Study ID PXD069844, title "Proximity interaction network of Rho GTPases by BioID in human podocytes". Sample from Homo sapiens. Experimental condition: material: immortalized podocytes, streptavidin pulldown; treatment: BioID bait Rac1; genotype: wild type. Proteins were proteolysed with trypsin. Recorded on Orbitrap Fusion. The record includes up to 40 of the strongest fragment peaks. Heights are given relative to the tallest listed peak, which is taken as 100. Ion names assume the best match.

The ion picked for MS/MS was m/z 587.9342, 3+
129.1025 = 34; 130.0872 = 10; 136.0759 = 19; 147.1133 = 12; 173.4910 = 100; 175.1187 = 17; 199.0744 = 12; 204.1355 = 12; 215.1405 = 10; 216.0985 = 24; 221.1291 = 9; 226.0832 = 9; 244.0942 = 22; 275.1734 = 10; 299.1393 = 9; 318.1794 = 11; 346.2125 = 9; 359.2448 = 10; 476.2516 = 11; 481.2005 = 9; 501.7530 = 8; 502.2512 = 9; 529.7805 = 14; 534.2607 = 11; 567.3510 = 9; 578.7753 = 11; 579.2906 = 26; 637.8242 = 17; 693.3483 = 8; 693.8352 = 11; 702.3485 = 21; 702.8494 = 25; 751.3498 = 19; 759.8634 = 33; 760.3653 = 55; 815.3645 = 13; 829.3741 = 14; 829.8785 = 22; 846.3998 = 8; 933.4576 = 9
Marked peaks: y1-H2O at 129.1025 | y1-NH3 at 130.0872 | y1 at 147.1133 | y2 at 204.1355 | a2 at 216.0985 | b2-H2O at 226.0832 | b2 at 244.0942 | y3 at 318.1794 | y5 at 476.2516 | y10++ at 529.7805 | y11-NH3++ at 578.7753 | y12++ at 637.8242 | y13-H2O++ at 693.3483 | y13-NH3++ at 693.8352 | y13++ at 702.3485 | y13++ 13C at 702.8494 | y14-NH3++ at 751.3498 | y14++ at 759.8634 | y14++ 13C at 760.3653 | y15-H2O++ at 815.3645
Putative peptide: NEDETDRPSLESANGK
Confidence in the match: 0.99
Modified residues: none
Mass error: -0.3 ppm
Matched intensity: 53%
Bond coverage: 8 of 15
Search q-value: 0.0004
Protein match: ADP-ribosylation factor-like protein 13B (ARL13B, Q3SXY8)
Neutral mass: 1760.781 Da